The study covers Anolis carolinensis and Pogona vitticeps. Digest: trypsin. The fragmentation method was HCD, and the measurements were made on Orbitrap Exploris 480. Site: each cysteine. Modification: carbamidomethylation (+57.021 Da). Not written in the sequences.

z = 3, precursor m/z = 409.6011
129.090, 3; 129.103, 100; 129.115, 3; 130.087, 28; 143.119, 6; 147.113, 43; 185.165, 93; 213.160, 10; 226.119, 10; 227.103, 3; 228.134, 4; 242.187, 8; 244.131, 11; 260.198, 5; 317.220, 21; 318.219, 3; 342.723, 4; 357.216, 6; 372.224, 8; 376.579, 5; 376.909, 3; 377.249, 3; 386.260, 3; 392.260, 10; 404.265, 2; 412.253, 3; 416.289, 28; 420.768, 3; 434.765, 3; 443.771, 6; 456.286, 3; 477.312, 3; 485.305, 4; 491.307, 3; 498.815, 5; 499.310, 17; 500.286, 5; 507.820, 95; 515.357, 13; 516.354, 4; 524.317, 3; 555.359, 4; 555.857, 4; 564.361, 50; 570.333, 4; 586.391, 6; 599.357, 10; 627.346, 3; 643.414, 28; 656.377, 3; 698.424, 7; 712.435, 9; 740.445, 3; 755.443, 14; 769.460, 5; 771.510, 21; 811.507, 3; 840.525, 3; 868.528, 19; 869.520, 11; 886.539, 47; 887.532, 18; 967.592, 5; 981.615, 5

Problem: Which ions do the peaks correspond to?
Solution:
- 147.113: y1 +K
- 260.198: y2 +I
- 317.220: y3 +G
- 416.289: y4 +V
- 515.357: y5 +V
- 586.391: y6 +A
- 643.414: y7 +G
- 771.510: y8 +K
- 386.260: y8 2+
- 886.539: y9 +D
- 443.771: y9 2+
- 507.820: y10 2+ +K
- 564.361: y11 2+ +I
- 376.579: y11 3+
- 213.160: b2 +VI
- 456.286: b4 +KD
- 712.435: b7 +KGA
- 811.507: b8 +V
- 967.592: b10 +VG
- 129.103: y1-H2O
- 130.087: y1-NH3
- 242.187: y2-H2O
- 868.528: y9-H2O
- 869.520: y9-NH3
- 434.765: y9-H2O 2+
- 498.815: y10-H2O 2+
- 499.310: y10-NH3 2+
- 555.359: y11-H2O 2+
- 555.857: y11-NH3 2+
- 185.165: a2
- 228.134: int. GAV
- 244.131: int. KD
- 357.216: int. IKD
- 372.224: int. KDK

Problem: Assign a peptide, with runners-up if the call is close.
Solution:
* VIKDKGAVVGIK (0.99)